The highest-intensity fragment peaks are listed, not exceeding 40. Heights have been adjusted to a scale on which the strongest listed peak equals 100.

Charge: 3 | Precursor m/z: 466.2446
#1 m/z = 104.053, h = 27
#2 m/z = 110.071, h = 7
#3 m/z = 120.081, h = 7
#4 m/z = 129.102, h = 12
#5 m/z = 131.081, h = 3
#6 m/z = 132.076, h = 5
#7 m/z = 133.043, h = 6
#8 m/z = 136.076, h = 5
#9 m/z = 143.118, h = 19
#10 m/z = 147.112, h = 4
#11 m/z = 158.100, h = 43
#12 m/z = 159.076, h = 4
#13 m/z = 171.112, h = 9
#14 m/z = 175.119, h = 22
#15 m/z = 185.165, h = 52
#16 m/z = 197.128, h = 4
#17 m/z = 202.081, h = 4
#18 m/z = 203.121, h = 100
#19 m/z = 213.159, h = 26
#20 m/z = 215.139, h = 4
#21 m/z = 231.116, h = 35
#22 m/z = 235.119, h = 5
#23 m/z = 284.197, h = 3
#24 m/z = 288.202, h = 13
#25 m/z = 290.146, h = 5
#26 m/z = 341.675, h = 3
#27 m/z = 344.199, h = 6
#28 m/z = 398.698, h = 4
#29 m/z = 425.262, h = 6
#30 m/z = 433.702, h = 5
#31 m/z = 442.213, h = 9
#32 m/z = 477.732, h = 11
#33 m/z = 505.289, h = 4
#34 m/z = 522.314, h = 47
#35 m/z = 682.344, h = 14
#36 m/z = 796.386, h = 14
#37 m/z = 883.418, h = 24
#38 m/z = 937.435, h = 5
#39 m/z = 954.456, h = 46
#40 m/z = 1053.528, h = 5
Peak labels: 175.119 y1, 288.202 y2, 425.262 y3, 522.314 y4, 682.344 y5, 341.675 y5^2, 796.386 y6, 398.698 y6^2, 883.418 y7, 442.213 y7^2, 954.456 y8, 477.732 y8^2, 1053.528 y9, 231.116 b2, 344.199 b3, 505.289 y4-17, 433.702 y7-17^2, 937.435 y8-17, 203.121 a2, 131.081 int AS-28, 143.118 int VA-28, 159.076 int AS, 171.112 int VA, 185.165 int VL-28, 202.081 int SN, 213.159 int VL, 235.119 int PH, 284.197 int LVA, 104.053 imm. M, 110.071 imm. H, 133.043 imm. C(cam)
Rank 1: MVLVASNC[+57.0215]PHLR 0.99
Monoisotopic mass: 1395.7115 Da
Backbone bonds with an ion: 10 of 11
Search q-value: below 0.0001
From protein: Ribosomal protein eL8/eL30/eS12/Gadd45 domain-containing protein (PTTT1_LOCUS45542, A0A8J9X7X1)
Location: 38-49
Measured neutral mass: 1395.712 Da

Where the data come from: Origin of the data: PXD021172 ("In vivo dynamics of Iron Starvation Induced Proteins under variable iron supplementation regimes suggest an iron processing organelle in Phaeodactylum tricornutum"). This sample is of Phaeodactylum tricornutum origin. Sample conditions: material: cells. The enzyme used for digestion was trypsin. Acquisition was done on Q Exactive Plus.